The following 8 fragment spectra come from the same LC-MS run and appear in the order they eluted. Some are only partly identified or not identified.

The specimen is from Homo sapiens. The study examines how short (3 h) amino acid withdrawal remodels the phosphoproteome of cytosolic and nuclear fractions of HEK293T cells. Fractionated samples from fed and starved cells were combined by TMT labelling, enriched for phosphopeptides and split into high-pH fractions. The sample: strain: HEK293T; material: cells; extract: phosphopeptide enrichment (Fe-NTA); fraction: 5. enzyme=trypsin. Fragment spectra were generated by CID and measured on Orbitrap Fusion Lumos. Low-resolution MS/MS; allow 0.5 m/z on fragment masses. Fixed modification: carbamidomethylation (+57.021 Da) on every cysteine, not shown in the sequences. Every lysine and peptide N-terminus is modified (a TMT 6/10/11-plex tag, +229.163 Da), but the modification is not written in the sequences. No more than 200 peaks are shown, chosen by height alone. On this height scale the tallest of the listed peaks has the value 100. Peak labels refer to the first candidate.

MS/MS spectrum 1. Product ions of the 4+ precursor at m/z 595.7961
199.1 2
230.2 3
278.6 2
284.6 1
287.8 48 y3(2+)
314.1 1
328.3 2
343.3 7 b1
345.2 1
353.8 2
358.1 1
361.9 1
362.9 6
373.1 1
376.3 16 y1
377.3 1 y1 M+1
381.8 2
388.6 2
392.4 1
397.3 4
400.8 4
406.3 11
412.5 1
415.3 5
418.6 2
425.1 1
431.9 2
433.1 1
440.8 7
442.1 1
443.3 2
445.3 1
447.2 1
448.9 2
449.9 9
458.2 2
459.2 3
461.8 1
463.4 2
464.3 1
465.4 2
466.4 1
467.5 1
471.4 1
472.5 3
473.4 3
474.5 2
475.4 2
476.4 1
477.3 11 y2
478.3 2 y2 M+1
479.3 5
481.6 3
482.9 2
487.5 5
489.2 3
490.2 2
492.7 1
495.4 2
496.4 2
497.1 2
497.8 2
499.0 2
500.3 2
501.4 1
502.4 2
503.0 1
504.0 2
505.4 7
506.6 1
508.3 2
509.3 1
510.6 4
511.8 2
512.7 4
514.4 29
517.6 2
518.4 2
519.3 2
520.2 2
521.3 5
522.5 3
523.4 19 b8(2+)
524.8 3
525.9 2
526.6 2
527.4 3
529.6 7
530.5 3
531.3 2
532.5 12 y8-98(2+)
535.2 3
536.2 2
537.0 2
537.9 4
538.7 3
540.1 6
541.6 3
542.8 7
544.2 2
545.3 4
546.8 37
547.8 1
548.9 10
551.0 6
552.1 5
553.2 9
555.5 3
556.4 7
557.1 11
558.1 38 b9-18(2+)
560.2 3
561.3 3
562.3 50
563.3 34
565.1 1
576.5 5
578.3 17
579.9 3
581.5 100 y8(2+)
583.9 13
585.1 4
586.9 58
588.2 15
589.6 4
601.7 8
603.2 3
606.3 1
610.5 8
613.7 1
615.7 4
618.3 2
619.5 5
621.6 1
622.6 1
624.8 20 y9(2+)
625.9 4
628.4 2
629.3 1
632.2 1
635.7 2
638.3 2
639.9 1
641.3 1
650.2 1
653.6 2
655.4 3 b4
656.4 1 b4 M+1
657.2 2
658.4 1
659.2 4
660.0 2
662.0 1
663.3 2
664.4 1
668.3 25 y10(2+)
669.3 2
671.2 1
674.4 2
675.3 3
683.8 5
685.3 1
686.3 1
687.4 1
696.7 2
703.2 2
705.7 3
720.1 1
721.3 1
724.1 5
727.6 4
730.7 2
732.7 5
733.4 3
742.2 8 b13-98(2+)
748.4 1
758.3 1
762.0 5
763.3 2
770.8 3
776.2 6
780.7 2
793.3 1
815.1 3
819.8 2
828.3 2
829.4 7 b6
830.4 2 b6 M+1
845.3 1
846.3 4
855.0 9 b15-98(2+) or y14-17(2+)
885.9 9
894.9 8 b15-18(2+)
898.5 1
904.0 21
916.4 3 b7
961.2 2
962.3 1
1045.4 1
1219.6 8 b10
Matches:
- LPQSSSSESSPPS[Phospho]PQ[Deamidated]PTK (confidence 90%)
Monoisotopic mass: 2379.1612 Da
Neutral mass: 2379.155 Da
Residues the ladder does not order: P2-S4, P11-Q15

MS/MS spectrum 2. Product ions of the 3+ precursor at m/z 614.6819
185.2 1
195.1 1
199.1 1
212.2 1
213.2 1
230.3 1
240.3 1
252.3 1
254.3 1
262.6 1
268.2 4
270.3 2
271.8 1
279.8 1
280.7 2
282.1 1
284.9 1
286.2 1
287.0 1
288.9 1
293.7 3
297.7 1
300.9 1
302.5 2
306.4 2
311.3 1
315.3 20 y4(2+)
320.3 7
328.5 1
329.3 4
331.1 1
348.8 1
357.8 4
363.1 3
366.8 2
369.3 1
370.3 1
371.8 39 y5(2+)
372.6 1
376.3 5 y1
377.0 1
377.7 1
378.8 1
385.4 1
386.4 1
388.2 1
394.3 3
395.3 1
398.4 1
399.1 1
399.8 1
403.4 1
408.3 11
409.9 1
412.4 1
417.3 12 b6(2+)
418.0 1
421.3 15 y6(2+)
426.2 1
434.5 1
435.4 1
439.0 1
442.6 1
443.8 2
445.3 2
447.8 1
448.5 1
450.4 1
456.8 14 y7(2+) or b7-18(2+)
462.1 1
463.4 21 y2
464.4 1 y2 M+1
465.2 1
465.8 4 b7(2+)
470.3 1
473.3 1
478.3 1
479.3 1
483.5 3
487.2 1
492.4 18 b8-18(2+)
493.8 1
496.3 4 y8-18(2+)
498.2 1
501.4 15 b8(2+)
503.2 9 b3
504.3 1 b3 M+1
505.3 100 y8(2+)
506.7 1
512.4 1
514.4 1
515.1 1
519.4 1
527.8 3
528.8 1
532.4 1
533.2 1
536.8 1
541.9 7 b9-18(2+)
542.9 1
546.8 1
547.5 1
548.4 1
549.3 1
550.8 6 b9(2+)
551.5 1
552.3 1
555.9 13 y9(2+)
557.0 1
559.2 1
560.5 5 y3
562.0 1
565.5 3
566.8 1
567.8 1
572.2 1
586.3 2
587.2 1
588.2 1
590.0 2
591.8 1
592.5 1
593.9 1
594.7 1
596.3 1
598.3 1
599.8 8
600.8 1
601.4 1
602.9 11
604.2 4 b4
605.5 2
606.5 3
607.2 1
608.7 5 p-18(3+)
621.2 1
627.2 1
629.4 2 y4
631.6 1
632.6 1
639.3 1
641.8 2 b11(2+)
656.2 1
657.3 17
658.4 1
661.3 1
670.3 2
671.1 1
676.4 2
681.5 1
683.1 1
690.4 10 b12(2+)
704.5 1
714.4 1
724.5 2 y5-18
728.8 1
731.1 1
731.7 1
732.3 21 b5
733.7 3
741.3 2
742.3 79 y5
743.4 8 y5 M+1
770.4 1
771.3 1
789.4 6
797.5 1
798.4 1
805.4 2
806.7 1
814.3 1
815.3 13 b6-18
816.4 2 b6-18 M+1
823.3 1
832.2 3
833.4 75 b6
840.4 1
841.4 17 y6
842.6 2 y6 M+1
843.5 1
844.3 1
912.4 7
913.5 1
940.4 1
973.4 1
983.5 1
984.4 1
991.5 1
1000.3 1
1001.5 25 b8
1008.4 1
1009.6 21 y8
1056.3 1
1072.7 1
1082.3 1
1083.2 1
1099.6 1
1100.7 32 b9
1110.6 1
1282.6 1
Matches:
- GTDTQTPAVLS[Dehydrated]PSK (confidence 90%)
Monoisotopic mass: 1841.0300 Da
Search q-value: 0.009
Neutral mass: 1841.024 Da
Residues the ladder does not order: G1-D3

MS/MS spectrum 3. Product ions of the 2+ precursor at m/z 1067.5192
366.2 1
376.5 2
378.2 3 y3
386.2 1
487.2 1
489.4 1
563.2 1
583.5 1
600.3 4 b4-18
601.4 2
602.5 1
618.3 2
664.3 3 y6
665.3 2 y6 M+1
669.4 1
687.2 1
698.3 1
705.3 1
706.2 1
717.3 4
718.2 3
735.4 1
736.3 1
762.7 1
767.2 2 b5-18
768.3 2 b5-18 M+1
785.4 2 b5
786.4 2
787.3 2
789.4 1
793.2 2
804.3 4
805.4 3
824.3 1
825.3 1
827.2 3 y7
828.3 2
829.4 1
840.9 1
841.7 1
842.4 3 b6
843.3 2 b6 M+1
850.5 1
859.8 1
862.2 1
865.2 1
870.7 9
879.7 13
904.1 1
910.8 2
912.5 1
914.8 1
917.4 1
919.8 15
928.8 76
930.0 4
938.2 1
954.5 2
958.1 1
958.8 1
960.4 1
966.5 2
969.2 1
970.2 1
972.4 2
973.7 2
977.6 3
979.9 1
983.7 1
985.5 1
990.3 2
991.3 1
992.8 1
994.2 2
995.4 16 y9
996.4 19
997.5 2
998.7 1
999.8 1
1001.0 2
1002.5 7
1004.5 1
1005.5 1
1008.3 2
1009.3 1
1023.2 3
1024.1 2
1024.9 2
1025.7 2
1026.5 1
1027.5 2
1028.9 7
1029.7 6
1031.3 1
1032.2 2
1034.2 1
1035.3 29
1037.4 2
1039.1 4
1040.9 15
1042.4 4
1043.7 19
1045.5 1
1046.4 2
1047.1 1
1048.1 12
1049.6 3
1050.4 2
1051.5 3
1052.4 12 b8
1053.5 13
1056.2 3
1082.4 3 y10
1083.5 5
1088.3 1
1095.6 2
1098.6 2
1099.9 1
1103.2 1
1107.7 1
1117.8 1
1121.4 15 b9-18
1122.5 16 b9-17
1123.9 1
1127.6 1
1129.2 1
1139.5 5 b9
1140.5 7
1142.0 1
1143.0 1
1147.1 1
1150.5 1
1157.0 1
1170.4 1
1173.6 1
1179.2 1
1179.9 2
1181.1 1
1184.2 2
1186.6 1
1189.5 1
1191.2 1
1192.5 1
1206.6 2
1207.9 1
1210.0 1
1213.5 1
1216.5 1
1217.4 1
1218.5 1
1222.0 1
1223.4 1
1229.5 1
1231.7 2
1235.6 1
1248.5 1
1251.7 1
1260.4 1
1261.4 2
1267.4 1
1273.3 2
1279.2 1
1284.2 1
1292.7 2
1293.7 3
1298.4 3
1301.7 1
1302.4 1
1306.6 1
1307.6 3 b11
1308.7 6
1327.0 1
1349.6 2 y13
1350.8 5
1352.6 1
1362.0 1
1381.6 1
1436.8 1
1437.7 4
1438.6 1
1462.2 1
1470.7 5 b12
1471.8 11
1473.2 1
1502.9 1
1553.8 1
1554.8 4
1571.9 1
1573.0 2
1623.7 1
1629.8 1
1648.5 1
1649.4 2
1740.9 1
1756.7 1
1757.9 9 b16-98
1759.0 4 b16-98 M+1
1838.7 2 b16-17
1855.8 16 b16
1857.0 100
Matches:
- TSSIS[Phospho]GPLSPAYTGQVPY (confidence 45%)
- TSS[Phospho]ISGPLSPAYTGQVPY (confidence 20%)
- TS[Phospho]SISGPLSPAYTGQVPY (confidence 15%)
- T[Phospho]SSISGPLSPAYTGQVPY (confidence 5%)
Localization is not certain.
Neutral mass: 2133.024 Da

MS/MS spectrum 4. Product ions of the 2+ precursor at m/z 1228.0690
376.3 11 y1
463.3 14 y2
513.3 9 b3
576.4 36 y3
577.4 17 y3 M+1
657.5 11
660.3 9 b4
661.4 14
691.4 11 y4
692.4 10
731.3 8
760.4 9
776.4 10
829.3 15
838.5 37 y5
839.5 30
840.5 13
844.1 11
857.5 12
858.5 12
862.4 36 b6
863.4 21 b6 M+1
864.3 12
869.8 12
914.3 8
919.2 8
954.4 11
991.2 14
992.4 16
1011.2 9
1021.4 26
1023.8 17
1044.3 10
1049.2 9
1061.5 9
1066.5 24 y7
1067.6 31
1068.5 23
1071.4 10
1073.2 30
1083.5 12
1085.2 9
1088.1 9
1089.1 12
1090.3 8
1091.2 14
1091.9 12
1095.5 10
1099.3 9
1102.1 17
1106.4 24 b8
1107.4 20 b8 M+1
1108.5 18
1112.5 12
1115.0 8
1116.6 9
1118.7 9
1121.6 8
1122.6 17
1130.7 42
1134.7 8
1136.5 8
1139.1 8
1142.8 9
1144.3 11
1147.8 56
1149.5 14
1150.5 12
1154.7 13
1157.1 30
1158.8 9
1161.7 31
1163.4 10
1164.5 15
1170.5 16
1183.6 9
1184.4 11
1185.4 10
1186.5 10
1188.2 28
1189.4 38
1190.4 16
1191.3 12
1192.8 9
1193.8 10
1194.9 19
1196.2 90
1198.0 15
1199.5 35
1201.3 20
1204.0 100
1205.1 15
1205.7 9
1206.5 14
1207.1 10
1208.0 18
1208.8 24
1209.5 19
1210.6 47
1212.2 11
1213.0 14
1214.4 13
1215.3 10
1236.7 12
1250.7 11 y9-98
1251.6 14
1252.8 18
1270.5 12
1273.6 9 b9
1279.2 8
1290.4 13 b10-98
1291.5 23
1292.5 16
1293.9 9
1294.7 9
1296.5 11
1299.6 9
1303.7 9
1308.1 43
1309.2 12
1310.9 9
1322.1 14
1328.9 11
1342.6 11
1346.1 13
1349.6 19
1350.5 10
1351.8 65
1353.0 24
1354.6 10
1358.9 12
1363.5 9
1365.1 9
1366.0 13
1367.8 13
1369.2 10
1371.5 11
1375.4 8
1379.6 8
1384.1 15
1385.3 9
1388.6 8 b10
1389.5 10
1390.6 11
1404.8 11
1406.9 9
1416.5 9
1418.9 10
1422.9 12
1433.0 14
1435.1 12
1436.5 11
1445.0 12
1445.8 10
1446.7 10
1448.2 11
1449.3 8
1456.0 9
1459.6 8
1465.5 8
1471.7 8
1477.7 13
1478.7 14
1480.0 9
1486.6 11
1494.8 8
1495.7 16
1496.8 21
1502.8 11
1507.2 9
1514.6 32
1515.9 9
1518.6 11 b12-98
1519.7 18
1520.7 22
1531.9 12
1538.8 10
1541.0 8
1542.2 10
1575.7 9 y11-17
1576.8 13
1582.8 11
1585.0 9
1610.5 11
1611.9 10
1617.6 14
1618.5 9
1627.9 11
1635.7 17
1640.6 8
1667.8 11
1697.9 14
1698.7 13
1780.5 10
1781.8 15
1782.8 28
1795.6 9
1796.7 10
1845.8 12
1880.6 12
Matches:
- SPVFSDEDS[Phospho]DLDFDISK isolated at M+1 (confidence 55%)
Neutral mass: 2454.123 Da (M+1 peak)

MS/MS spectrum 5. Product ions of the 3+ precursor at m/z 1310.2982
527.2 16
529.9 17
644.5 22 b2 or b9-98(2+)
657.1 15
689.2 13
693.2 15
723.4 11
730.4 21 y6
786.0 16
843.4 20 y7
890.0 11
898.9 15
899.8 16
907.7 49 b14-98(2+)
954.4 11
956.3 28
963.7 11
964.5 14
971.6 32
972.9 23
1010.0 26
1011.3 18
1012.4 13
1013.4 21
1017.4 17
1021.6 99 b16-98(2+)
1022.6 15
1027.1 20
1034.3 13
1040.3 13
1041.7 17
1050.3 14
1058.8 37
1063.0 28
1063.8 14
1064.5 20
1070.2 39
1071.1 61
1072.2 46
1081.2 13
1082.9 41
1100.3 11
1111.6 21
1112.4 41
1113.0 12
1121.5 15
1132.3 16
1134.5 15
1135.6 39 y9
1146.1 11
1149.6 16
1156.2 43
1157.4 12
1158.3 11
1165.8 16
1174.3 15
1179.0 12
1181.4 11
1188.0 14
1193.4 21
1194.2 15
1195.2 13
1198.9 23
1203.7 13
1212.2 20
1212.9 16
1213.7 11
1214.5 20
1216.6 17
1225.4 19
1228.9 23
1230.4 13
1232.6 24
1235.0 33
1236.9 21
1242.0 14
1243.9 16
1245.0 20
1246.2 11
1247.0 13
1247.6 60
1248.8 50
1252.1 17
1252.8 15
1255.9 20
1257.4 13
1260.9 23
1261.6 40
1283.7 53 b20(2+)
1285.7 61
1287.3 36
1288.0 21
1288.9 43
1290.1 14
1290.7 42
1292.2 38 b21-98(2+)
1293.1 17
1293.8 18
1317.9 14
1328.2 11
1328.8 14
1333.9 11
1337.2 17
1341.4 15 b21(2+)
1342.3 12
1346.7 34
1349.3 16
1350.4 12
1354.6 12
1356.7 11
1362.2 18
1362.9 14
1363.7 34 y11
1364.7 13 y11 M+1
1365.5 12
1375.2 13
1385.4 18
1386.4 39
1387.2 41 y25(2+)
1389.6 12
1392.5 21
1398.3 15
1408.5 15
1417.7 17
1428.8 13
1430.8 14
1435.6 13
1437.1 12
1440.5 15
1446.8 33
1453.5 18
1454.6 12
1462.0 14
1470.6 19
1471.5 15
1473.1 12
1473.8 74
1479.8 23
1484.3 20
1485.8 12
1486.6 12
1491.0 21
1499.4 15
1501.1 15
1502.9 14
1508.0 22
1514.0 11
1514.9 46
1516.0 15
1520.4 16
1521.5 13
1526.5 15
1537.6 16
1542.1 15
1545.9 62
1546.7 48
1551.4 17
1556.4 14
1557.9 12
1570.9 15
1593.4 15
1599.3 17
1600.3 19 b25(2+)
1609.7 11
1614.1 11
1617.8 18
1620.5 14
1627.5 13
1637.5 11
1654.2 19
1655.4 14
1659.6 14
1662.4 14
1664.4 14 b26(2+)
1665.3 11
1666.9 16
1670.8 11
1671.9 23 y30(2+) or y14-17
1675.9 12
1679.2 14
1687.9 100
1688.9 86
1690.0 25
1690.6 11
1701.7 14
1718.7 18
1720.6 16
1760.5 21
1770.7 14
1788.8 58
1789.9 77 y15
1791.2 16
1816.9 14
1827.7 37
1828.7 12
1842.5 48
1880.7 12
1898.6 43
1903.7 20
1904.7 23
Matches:
- KGS[Phospho]DDDGGDSPVQDIDTPEVDLYQ[Deamidated]LQVNTLR (confidence 60%)
- KGSDDDGGDS[Phospho]PVQDIDTPEVDLYQLQVNTLR isolated at M+1 (confidence 15%)
- KGS[Phospho]DDDGGDSPVQDIDTPEVDLYQLQVNTLR isolated at M+1 (confidence 5%)
Neutral mass: 3927.873 Da

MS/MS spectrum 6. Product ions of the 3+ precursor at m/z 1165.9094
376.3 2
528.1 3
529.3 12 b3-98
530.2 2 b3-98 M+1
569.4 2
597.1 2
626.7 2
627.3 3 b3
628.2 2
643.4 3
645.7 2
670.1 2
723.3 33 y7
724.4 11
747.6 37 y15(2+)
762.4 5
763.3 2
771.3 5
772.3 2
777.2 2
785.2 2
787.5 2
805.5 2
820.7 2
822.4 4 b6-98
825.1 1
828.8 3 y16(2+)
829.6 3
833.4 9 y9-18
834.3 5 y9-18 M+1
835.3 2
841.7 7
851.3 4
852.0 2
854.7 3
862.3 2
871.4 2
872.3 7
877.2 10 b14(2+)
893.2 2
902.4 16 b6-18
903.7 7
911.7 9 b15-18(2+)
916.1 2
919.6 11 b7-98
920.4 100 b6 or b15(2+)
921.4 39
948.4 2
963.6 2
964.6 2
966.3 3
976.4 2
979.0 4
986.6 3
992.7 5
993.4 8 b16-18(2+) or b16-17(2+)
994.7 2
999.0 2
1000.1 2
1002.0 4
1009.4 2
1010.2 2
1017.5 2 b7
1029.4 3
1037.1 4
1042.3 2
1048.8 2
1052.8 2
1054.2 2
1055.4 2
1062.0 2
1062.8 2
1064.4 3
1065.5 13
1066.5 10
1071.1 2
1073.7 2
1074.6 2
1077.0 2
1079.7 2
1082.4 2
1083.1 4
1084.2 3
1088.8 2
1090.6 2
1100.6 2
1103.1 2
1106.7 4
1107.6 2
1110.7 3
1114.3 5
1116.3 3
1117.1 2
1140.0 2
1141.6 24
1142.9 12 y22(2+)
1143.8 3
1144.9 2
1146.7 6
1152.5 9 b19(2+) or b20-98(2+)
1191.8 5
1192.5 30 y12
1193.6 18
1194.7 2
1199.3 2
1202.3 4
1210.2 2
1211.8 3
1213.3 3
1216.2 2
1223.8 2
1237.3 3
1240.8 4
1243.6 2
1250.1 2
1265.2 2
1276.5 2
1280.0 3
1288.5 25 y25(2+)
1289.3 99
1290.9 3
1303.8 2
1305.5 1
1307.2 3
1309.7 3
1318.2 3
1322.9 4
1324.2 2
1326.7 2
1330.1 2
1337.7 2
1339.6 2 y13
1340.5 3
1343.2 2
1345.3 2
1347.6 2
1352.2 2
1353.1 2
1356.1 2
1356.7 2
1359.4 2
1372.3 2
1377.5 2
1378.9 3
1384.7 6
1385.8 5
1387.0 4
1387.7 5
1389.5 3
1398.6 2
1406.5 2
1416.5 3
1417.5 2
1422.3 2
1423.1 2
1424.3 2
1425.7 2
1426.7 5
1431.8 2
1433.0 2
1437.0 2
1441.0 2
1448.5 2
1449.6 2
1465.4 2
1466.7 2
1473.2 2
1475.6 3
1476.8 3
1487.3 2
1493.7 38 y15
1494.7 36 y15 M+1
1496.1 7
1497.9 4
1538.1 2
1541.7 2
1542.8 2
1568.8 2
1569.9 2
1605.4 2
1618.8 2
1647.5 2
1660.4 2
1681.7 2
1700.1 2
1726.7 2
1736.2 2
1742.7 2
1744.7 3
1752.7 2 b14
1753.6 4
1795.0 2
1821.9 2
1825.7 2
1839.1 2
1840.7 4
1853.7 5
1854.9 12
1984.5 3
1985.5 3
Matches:
- S[Phospho]ETPPVPPPPPYLASYPGFPEN[Deamidated]GAPGPPISR (confidence 85%)
Monoisotopic mass: 3494.7002 Da
Neutral mass: 3494.706 Da
Residues the ladder does not order: S1-T3, P4-V6, P10-A14, P17-G18, P20-A24, P25-R31

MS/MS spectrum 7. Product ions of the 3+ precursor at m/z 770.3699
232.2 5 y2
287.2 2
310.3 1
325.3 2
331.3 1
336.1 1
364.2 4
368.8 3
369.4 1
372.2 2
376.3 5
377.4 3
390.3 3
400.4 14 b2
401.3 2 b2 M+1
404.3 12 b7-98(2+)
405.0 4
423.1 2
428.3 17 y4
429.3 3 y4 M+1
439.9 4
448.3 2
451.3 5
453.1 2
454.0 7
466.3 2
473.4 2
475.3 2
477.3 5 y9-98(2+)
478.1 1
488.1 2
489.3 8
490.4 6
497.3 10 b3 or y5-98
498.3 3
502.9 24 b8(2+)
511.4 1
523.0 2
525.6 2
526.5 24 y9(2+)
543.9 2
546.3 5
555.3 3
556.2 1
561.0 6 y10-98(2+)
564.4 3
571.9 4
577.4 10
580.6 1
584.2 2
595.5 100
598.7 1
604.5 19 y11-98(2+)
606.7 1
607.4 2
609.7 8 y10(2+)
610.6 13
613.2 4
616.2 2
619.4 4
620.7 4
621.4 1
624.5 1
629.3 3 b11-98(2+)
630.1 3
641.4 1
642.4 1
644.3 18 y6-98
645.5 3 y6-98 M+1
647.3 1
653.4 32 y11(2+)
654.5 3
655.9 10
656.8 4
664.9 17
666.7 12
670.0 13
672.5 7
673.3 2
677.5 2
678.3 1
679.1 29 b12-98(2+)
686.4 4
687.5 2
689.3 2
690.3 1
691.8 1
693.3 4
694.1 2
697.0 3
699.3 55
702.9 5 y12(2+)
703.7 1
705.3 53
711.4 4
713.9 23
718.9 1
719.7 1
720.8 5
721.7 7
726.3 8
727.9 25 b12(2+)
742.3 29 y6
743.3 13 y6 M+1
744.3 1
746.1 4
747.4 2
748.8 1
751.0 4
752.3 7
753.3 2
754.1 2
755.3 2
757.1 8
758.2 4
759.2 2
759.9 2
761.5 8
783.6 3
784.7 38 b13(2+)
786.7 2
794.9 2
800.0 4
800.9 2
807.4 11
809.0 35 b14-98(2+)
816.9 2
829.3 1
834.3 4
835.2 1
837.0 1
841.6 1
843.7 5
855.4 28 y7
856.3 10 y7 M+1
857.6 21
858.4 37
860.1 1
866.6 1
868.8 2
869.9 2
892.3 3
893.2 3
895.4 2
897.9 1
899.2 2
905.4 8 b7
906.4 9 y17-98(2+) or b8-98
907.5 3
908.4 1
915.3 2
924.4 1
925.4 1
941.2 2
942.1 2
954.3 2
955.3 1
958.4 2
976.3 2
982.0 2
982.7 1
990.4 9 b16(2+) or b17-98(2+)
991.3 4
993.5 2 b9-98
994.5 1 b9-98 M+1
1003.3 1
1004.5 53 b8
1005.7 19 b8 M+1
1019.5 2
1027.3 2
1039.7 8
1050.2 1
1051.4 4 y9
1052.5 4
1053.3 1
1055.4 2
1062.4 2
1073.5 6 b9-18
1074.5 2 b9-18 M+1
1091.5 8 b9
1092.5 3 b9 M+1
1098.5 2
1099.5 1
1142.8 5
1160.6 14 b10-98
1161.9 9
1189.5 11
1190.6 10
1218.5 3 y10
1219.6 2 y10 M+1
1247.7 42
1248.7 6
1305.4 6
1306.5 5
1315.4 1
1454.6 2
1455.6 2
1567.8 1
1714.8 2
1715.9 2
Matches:
- GLPLGS[Phospho]AVSS[Phospho]PVLFS[Phospho]PVGR (confidence 90%)
Monoisotopic mass: 2308.0874 Da
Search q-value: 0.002
Neutral mass: 2308.088 Da
Residues the ladder does not order: G1-L2, P3-A7, P11-V12, F14-S15, P16-V17, G18-R19

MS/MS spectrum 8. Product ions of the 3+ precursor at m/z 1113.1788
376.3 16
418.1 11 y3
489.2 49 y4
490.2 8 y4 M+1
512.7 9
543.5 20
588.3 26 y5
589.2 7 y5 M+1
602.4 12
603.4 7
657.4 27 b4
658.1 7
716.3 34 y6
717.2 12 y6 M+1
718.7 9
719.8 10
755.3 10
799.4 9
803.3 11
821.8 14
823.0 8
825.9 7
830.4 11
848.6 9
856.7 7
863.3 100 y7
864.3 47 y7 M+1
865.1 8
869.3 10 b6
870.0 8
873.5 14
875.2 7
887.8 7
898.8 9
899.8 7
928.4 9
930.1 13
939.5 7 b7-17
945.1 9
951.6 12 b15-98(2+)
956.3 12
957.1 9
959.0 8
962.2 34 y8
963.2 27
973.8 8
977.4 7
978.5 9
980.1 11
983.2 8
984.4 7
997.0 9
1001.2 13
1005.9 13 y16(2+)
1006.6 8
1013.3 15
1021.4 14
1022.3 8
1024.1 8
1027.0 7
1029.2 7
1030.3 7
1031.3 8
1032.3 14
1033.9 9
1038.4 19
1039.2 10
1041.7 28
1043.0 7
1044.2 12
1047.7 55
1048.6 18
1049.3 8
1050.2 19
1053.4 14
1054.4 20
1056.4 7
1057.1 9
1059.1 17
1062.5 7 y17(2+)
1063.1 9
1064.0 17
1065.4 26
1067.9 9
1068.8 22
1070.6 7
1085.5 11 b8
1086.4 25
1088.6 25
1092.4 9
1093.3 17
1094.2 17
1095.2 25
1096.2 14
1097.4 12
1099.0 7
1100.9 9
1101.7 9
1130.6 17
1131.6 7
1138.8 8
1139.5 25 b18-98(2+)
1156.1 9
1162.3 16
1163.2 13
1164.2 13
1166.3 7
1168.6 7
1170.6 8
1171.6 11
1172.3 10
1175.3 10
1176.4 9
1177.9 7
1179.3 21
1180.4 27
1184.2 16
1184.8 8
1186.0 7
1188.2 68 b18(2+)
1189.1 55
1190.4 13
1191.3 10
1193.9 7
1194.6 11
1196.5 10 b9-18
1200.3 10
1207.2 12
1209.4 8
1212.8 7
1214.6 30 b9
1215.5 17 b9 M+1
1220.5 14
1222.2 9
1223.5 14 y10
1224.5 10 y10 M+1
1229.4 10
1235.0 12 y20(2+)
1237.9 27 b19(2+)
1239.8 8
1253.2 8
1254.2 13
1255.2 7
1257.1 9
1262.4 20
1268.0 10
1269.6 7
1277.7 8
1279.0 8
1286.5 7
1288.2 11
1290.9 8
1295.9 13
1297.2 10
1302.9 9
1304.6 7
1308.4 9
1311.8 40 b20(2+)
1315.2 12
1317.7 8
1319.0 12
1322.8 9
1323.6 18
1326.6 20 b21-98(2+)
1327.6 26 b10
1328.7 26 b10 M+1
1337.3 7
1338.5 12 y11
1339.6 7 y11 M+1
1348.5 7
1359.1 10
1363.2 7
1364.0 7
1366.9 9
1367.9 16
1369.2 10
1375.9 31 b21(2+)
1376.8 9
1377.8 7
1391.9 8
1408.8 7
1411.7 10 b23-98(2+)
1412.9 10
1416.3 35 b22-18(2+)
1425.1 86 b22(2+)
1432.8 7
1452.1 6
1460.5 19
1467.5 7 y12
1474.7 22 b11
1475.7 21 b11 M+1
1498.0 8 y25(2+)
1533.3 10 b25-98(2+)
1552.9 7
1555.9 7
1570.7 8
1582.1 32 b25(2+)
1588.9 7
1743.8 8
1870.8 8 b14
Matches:
- ITVNPDSEELFS[Phospho]DNEN[Deamidated]NFVFQVANER (confidence 55%)
- ITVNPDSEELFS[Phospho]DNENN[Deamidated]FVFQVANER (confidence 25%)
- ITVNPDSEELFS[Phospho]DN[Deamidated]ENNFVFQVANER (confidence 5%)
- ITVNPDSEELFS[Phospho]DNENNFVFQ[Deamidated]VANER (confidence 5%)
Neutral mass: 3336.515 Da